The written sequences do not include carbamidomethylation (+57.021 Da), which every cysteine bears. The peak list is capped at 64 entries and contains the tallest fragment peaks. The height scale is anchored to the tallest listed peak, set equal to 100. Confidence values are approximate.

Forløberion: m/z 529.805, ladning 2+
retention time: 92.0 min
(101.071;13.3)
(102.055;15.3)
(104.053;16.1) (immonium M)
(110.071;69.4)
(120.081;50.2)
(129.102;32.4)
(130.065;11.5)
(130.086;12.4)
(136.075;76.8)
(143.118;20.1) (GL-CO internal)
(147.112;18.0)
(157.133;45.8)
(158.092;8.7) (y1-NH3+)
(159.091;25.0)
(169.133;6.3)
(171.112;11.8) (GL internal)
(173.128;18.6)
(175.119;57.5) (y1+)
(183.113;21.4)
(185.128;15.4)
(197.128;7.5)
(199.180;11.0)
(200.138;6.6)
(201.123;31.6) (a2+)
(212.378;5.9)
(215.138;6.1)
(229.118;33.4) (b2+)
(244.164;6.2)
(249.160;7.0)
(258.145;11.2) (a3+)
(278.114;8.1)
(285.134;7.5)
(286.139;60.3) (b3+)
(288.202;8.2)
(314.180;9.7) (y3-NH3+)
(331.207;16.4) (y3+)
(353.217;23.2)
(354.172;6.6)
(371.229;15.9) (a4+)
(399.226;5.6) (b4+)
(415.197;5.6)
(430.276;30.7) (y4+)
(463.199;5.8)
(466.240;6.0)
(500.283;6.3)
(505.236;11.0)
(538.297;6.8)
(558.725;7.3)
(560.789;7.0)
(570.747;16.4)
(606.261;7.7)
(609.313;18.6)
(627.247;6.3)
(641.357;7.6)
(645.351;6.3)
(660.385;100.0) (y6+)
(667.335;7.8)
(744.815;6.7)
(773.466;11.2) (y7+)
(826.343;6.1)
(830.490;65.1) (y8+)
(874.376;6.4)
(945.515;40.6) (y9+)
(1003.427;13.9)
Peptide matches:
- LDGLMVVGVR: 0.99
Modifications: none; Backbone bonds with an ion: 7 of 9; Source protein: Disco-interacting protein 2 homolog A (Dip2a, Q8BWT5); Location: 760-769; Organism: Mus musculus; Order not fixed by the main ion series: M5-V6, G8-V9

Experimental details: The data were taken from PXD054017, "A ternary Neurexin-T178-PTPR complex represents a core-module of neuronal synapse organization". Species in the dataset: Mus musculus and Rattus norvegicus. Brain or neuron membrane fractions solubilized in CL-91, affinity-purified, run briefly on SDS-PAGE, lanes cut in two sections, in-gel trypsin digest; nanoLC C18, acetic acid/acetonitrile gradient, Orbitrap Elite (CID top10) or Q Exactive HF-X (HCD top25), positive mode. Experimental condition: material: brain membrane fraction; treatment: none (input membranes); method: Q Exactive HF-X, HCD top25. The enzyme used for digestion was trypsin. Fragmented by HCD.